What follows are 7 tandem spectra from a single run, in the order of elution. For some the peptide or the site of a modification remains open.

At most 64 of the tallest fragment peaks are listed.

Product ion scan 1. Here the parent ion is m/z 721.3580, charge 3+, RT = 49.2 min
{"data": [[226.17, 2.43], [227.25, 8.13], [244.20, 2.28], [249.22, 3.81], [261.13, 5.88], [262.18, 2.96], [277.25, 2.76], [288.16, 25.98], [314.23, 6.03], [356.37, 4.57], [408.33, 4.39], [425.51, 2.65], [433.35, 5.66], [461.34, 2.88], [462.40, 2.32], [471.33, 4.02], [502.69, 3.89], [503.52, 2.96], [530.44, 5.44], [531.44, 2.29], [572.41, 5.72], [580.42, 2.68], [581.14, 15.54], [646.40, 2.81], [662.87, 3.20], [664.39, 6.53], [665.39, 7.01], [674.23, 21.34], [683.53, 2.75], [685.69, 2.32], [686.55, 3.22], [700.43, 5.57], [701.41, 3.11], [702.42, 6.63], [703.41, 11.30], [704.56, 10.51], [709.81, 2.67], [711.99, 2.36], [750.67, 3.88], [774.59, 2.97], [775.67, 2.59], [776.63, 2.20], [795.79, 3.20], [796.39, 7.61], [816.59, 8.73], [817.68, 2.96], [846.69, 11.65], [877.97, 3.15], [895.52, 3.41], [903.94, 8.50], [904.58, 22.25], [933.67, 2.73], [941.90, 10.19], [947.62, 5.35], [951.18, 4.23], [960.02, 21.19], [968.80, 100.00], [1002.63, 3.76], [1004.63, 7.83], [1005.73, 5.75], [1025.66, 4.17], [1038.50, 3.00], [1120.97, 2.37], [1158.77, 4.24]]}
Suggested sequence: LIEDTEDWRPRTGTTQ[+0.9840]SR (0.40); alternatively LIEDTEDWRPR[+0.9840]TGTTQSR (0.35); alternatively LIEDTEDWR[+0.9840]PRTGTTQSR (0.10); alternatively anything else (0.15)
Neutral mass: 2161.052 Da
Fragment matches (top candidate): y_16 2+ = 968.80, y_11 2+ = 674.23, y_10 2+ = 581.14, y_14 2+ = 846.69, b_7 = 816.59, y_15 2+ = 903.94, b_2 = 227.25, y_9 = 1004.63, y_9 isotope = 1005.73, b_5 = 572.41, b_3 = 356.37, b_9 = 1158.77, b_16 2+ = 951.18, b_4 = 471.33, b_8 = 1002.63, b_7 isotope = 817.68, y_2-H2O = 244.20

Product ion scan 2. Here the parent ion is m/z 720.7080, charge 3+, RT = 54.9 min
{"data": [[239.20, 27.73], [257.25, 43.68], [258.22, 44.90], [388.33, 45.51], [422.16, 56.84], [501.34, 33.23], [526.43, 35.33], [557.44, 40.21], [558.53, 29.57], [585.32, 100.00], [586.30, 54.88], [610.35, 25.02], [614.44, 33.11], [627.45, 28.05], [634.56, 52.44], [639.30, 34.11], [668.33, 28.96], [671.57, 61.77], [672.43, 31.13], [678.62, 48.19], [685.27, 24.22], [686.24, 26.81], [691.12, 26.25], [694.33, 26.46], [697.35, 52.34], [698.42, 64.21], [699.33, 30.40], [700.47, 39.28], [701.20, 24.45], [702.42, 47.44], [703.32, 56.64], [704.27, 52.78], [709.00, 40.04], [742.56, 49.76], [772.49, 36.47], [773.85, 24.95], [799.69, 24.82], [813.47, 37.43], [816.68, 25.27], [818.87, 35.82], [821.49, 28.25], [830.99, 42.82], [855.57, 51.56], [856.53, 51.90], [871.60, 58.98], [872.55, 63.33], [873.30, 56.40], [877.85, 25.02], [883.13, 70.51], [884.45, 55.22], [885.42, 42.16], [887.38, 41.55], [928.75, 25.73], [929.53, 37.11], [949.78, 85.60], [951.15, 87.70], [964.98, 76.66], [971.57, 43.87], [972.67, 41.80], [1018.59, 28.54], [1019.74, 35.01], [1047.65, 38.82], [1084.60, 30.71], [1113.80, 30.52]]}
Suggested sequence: ASTHETWAYGK[+57.0215]EQILLQK (0.60); alternatively ASTHETWAYGKE[+57.0215]QILLQK (0.15); alternatively anything else (0.25)
Neutral mass: 2159.102 Da
Fragment matches (top candidate): y_15 2+ = 951.15, y_7 = 871.60, b_8 = 884.45, y_15 3+ = 634.56, y_17 3+ = 697.35, y_6 = 742.56, y_3 = 388.33, y_2-H2O = 257.25, b_15 2+ = 887.38, y_9 2+ = 557.44, b_9 = 1047.65, b_7 = 813.47, b_5 = 526.43, y_10 2+ = 639.30, y_4 = 501.34, y_5 = 614.44, y_9 = 1113.80, y_16 3+ = 668.33, b_14-H2O 2+ = 821.49, b_6 = 627.45, b_15-H2O 2+ = 877.85, b_13 2+ = 773.85

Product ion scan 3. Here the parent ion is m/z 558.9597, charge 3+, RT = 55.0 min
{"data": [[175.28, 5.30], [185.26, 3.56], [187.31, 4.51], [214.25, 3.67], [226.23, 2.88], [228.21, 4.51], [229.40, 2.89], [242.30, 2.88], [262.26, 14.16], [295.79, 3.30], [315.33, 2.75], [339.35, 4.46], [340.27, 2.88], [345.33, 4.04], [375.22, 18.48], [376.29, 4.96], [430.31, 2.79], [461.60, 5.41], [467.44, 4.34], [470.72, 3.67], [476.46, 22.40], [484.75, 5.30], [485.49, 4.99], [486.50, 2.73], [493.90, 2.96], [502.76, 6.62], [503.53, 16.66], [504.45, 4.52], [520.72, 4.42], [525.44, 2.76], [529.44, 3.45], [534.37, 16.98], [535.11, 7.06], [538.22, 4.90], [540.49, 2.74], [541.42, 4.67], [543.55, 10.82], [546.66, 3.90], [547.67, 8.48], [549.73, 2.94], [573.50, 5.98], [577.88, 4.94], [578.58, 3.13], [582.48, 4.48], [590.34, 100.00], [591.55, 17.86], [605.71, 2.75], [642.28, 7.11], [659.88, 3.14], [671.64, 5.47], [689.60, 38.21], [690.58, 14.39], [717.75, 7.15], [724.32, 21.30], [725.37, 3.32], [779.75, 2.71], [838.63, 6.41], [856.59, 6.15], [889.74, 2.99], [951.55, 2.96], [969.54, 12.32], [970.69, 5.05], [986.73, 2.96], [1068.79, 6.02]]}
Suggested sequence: QLDEK[+57.0215]DSLVSQLSR (0.45); alternatively QLDE[+57.0215]KDSLVSQLSR (0.20); alternatively QLDEKD[+57.0215]SLVSQLSR (0.05); alternatively anything else (0.30)
Neutral mass: 1673.857 Da
Fragment matches (top candidate): y_5 = 590.34, y_6 = 689.60, y_3 = 375.22, b_9-H2O 2+ = 534.37, y_4 = 503.53, y_6 isotope = 690.58, y_2 = 262.26, b_8-NH3 = 969.54, b_9 2+ = 543.55, y_12 2+ = 717.75, y_1 = 175.28, b_8-NH3 isotope = 970.69, y_3 isotope = 376.29, y_4 isotope = 504.45, b_3-H2O = 339.35, a_2 = 214.25, y_8 = 889.74, b_2 = 242.30

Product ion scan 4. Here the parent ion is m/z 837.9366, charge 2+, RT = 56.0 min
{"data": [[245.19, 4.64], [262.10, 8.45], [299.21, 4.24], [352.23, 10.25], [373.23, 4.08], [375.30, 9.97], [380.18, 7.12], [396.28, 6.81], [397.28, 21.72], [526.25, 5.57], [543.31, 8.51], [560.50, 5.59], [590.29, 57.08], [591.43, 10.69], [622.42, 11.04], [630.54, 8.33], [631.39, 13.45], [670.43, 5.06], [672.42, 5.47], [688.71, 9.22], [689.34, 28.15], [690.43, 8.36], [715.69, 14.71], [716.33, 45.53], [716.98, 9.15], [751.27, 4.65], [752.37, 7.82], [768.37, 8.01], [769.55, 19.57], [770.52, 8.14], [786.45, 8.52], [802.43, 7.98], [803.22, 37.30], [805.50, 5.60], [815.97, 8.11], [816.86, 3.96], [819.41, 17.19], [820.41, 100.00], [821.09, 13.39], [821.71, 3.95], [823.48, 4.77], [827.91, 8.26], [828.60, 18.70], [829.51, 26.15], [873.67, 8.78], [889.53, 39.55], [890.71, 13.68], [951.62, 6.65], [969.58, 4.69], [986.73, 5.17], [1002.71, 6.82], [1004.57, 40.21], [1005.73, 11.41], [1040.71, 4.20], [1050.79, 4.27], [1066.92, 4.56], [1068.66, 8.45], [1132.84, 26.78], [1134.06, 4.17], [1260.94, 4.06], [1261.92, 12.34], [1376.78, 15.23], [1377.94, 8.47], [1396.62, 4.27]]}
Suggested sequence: no reliable match
Neutral mass: 1673.859 Da

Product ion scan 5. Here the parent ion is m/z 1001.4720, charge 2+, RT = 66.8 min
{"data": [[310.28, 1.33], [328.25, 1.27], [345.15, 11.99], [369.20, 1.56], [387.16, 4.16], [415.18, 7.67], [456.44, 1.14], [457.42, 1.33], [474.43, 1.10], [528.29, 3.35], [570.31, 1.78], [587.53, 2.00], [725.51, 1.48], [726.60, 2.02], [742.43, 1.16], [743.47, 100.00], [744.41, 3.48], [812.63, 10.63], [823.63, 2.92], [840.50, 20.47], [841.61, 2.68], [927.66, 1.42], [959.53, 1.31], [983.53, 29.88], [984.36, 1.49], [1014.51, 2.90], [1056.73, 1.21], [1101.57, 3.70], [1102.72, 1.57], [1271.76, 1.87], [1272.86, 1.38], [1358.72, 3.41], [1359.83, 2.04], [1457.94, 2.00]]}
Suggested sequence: no confident match
Neutral mass: 2000.929 Da

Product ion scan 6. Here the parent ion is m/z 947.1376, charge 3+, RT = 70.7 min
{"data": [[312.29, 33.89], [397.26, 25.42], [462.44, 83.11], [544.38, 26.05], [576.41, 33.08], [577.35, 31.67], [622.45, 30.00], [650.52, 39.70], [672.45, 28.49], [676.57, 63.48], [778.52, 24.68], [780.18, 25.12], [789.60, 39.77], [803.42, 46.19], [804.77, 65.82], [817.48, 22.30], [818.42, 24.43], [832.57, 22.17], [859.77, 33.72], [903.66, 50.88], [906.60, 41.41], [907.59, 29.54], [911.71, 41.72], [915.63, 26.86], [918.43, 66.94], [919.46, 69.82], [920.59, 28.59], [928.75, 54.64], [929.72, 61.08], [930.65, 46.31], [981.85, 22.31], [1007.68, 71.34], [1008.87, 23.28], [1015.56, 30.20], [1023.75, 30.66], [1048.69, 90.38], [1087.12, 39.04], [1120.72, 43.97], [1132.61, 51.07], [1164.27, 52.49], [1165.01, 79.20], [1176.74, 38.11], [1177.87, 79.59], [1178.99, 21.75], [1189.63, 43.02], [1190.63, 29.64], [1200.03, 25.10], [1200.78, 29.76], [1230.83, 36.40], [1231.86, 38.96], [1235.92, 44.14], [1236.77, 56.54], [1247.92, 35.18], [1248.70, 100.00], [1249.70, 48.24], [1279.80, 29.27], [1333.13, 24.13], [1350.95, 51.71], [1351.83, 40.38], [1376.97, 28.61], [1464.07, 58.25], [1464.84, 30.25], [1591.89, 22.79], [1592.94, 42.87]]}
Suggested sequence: ALQEAHQQTLDDLQAEEDKVN[+0.9840]TLTK (0.45); alternatively ALQEAHQQ[+0.9840]TLDDLQAEEDKVNTLTK (0.30); alternatively ALQEAHQ[+0.9840]QTLDDLQAEEDKVNTLTK (0.10); alternatively anything else (0.15)
Neutral mass: 2838.391 Da
Fragment matches (top candidate): y_11 = 1248.70, y_9 = 1048.69, y_4 = 462.44, y_10 = 1177.87, b_9 = 1007.68, y_8 = 919.46, y_7 = 804.77, y_6 = 676.57, b_13 = 1464.07, y_20 2+ = 1164.27, b_12 = 1350.95, y_11 isotope = 1249.70, b_11 = 1235.92, b_10 = 1120.72, b_21 2+ = 1189.63, b_8 = 906.60, b_12 isotope = 1351.83, b_6 = 650.52, b_8 isotope = 907.59, y_12 = 1376.97, y_8 isotope = 920.59, y_21 2+ = 1200.03, b_7 = 778.52, b_9 isotope = 1008.87, b_14 = 1591.89, y_10 isotope = 1178.99

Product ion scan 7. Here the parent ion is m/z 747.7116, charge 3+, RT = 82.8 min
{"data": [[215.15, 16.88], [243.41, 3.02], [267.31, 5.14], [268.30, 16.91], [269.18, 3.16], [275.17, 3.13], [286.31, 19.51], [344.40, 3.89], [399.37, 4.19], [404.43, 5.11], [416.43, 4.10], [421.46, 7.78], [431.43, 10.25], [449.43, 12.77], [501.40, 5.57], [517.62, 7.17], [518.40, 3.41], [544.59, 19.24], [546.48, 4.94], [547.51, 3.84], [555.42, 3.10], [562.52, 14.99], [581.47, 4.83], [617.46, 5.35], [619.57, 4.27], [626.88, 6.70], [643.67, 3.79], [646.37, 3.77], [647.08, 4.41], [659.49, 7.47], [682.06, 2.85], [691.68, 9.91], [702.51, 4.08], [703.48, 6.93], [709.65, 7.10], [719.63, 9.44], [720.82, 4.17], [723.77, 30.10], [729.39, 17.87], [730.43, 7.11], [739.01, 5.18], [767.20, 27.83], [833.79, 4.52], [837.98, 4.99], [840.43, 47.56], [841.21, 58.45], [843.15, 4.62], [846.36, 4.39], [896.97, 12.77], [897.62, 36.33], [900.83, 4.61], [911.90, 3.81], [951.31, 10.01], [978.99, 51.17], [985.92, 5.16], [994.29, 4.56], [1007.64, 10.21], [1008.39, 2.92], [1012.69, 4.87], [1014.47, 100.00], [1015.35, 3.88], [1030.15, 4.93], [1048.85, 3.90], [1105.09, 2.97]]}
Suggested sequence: TLAYLFSGAAAAAEAESGGGGGK[+57.0215]K (0.20); alternatively TLAYLFSGAAAAAEAE[+57.0215]SGGGGGKK (0.10); alternatively TLAYLFSGAAAAAE[+57.0215]AESGGGGGKK (0.05); alternatively anything else (0.65)
Neutral mass: 2240.113 Da
Fragment matches (top candidate): y_22 2+ = 1014.47, y_19 2+ = 840.43, y_17 2+ = 723.77, y_18 2+ = 767.20, b_3 = 286.31, b_3-H2O = 268.30, b_2 = 215.15, b_5 = 562.52, b_4 = 449.43, y_20 2+ = 896.97, b_4-H2O = 431.43, y_15 2+ = 659.49, b_6 = 709.65, y_7 = 617.46

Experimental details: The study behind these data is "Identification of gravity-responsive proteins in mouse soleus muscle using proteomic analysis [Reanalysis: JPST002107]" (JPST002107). In terms of species, the sample is from Mus musculus. For digestion, trypsin was used. The measurements used LTQ Orbitrap Elite as the mass spectrometer and CID for fragmentation. Low-resolution MS/MS; allow 0.5 m/z on fragment masses.